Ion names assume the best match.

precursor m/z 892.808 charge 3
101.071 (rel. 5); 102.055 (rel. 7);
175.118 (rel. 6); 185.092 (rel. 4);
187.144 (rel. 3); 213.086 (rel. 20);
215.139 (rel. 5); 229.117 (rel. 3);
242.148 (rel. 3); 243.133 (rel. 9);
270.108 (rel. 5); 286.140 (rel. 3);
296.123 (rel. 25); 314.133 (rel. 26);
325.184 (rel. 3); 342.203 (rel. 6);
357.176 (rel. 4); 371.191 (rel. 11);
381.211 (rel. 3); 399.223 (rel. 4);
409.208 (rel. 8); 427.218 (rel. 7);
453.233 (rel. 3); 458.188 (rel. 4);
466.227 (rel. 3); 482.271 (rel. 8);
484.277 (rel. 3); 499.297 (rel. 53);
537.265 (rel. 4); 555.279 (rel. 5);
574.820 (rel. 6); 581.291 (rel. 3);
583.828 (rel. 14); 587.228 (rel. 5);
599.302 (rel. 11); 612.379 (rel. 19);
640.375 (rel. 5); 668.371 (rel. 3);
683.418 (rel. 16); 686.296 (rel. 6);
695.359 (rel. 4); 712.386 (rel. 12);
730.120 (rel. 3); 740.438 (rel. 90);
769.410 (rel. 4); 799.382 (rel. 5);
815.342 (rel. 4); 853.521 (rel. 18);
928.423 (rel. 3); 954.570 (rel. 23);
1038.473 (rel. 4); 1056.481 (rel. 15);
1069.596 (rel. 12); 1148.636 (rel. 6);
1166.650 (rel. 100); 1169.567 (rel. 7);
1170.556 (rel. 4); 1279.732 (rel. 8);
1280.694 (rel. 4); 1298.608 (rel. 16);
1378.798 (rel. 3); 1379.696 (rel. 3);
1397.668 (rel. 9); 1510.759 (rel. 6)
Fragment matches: 175.118 is y1 +R | 499.297 is y4 +PNL | 612.379 is y5 +L | 683.418 is y6 +A | 740.438 is y7 +G | 853.521 is y8 +L | 954.570 is y9 +T | 1069.596 is y10 +D | 1166.650 is y11 +P | 583.828 is y11^2+ | 1279.732 is y12 +L | 640.375 is y12^2+ | 1378.798 is y13 +V | 243.133 is b2 +LE | 371.191 is b3 +Q | 484.277 is b4 +L | 599.302 is b5 +D | 712.386 is b6 +L | 769.410 is b7 +G | 1056.481 is b10 +GN[+0.9840]D | 1169.567 is b11 +L | 1298.608 is b12 +E | 1397.668 is b13 +V | 1510.759 is b14 +L | 482.271 is y4-NH3 | 1148.636 is y11-H2O | 574.820 is y11-H2O^2+ | 581.291 is b5-H2O | 695.359 is b6-NH3 | 1038.473 is b10-H2O | 215.139 is a2 | 185.092 is internal PD-CO | 213.086 is internal PD | 229.117 is internal LD | 242.148 is internal QL | 286.140 is internal DLG | 296.123 is internal PDT-H2O | 314.133 is internal PDT | 325.184 is internal LPN | 342.203 is internal LDL | 357.176 is internal QLD | 399.223 is internal LDLG | 427.218 is internal LPDT | 555.279 is internal PDTLGA | 101.071 is imm. Q | 102.055 is imm. E | 1170.556 is b11 isotope
Likeliest peptide: LEQLDLGGN[+0.9840]DLEVLPDTLGALPNLR (confidence 95%)
Elemental formula: C117H194N30O41
Theoretical neutral mass: 2675.4018 Da
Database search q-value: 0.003
Precursor neutral mass: 2675.402 Da
Order not shown by the fragments: L1-E2, G8-D10, P22-L24

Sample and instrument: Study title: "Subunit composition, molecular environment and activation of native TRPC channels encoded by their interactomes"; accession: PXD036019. The study's record names Mus musculus and Rattus norvegicus. Protease for the digest: trypsin.